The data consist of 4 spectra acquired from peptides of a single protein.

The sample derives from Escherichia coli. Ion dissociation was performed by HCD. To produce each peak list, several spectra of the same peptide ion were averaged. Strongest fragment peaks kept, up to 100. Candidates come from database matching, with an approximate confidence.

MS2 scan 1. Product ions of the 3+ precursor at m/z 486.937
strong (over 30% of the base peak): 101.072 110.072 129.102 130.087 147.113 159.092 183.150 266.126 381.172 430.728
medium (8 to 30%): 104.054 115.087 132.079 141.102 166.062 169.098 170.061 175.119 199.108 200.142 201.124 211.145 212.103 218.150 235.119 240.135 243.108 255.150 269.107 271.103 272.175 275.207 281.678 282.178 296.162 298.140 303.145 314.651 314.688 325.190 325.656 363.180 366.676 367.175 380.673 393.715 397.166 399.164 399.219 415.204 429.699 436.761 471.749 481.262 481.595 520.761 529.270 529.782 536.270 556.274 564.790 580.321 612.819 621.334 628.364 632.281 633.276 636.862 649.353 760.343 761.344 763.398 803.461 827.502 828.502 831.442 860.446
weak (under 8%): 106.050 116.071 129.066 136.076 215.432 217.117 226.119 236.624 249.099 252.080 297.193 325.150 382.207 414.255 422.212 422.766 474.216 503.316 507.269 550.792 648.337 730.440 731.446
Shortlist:
1. WLTHRHPEALAK 0.99
Labelled peaks:
- 147.11: y1
- 218.15: y2
- 628.36: y6
- 314.69: y6^2
- 580.32: y10^2
- 636.86: y11^2
- 831.44: b6
- 529.27: b8^2
- 564.79: b9^2
- 621.33: b10^2
- 129.10: y1-H2O
- 130.09: y1-NH3
- 200.14: y2-H2O
- 201.12: y2-NH3
- 520.76: b8-NH3^2
- 556.27: b9-NH3^2
- 612.82: b10-NH3^2
- 648.34: b11-NH3^2
- 272.18: a2
- 481.26: parent-NH3^3
- 298.14: int(PEA)
- 110.07: H immonium
- 159.09: W immonium
- 481.60: parent-NH3^3 isotope

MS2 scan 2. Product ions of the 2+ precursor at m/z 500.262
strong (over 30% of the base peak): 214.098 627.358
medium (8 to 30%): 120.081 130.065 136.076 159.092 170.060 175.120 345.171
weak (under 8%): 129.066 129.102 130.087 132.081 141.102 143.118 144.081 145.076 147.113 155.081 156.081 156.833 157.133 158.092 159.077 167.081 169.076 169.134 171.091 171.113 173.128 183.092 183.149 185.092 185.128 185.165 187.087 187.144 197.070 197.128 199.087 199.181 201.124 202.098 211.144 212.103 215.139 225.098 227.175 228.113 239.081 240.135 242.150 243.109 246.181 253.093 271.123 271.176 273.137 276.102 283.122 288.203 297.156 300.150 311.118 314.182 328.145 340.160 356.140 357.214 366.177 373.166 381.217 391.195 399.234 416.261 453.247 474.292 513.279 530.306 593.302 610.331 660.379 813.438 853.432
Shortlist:
1. WWPNQLR 0.99
Labelled peaks:
- 175.12: y1
- 288.20: y2
- 416.26: y3
- 530.31: y4
- 627.36: y5
- 314.18: y5^2
- 813.44: y6
- 373.17: b2
- 158.09: y1-NH3
- 271.18: y2-NH3
- 399.23: y3-NH3
- 513.28: y4-NH3
- 610.33: y5-NH3
- 345.17: a2
- 340.16: int(PNQ)
- 453.25: int(PNQL)
- 159.09: W immonium

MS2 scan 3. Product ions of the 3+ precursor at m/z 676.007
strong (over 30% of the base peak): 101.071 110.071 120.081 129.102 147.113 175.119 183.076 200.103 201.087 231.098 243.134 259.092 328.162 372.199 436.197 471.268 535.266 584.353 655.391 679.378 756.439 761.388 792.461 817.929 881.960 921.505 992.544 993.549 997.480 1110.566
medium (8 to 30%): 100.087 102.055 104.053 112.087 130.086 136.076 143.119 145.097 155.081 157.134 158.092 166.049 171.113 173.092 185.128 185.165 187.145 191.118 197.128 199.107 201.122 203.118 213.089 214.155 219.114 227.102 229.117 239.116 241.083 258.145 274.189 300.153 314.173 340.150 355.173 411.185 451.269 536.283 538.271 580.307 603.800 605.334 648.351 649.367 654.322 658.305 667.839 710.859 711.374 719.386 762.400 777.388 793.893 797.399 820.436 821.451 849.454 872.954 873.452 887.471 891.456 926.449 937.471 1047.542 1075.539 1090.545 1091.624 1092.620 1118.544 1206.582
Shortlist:
1. AQQLTLTAPEMTALVGGM(+15.99)R with a sodium ion in place of a proton (+21.982 Da); the site is not settled 0.99
Labelled peaks:
- 175.12: y1
- 436.20: y4
- 535.27: y5
- 648.35: y6
- 719.39: y7
- 820.44: y8
- 200.10: b2
- 328.16: b3
- 1075.54: b10
- 1206.58: b11
- 158.09: y1-NH3
- 372.20: y4-CH4SO
- 471.27: y5-CH4SO
- 584.35: y6-CH4SO
- 655.39: y7-CH4SO
- 756.44: y8-CH4SO
- 887.47: y9-CH4SO
- 183.08: b2-NH3
- 1047.54: a10
- 101.07: Q immonium
- 104.05: M immonium
- 112.09: R-NH3 immonium

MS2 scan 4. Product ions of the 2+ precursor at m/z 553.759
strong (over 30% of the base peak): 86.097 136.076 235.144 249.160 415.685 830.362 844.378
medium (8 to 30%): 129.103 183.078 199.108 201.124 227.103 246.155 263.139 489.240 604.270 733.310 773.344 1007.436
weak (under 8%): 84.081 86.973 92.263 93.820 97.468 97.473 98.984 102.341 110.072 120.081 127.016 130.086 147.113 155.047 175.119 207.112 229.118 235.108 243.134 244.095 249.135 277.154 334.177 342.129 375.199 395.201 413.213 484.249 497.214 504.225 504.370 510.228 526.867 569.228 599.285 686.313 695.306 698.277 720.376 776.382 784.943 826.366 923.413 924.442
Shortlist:
1. VYASSDAHEK 0.99
Labelled peaks:
- 147.11: y1
- 413.21: y3
- 484.25: y4
- 599.29: y5
- 686.31: y6
- 773.34: y7
- 844.38: y8
- 1007.44: y9
- 504.23: y9^2
- 263.14: b2
- 334.18: b3
- 129.10: y1-H2O
- 130.09: y1-NH3
- 395.20: y3-H2O
- 826.37: y8-H2O
- 235.14: a2
- 84.08: K-NH3 immonium
- 110.07: H immonium
- 136.08: Y immonium

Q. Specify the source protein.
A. Catalase-peroxidase (katG, P13029).

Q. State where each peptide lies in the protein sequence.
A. WWPNQLR (36-42), WLTHRHPEALAK (203-214), AQQLTLTAPEMTALVGGMR (599-617), VYASSDAHEK (696-705).

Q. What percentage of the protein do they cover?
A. Coverage by residue: 48 of 726 (7%).